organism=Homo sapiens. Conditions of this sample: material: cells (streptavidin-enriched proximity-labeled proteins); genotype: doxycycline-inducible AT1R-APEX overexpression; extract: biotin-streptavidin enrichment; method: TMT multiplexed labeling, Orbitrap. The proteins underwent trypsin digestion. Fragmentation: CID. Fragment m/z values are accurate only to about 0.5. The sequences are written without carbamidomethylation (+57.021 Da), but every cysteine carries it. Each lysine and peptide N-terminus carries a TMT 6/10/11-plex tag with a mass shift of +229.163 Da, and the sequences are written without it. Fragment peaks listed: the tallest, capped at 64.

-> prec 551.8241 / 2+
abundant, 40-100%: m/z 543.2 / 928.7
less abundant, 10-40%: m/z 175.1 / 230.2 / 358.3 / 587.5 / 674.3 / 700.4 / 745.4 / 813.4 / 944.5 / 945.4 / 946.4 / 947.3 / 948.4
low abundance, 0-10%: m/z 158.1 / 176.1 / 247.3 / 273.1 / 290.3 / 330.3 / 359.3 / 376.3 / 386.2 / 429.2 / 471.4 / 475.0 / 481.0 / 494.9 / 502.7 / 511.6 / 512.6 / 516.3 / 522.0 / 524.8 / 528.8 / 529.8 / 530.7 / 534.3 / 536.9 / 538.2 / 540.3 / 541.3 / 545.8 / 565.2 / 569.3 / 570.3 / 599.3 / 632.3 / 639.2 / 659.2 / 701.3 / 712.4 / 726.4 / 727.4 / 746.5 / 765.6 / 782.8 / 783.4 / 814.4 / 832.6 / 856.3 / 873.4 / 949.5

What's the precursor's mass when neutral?
1101.634 Da, calculated as (m/z − 1.00728) × 2.

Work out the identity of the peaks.
175.1 (y1); 290.3 (y2); 674.3 (y6); 745.4 (y7); 358.3 (b1); 429.2 (b2); 700.4 (b5); 813.4 (b6); 928.7 (b7); 158.1 (y1-NH3); 273.1 (y2-NH3); 386.2 (y3-NH3); 330.3 (a1); 516.3 (b3 or y4); 587.5 (y5 or b4); 543.2 (precursor-H2O^2); 359.3 (b1 iso1); 701.3 (b5 iso1); 746.5 (y7 iso1); 814.4 (b6 iso1)

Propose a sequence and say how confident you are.
QASALIDR - high

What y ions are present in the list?
y1, y2, y6 and y7.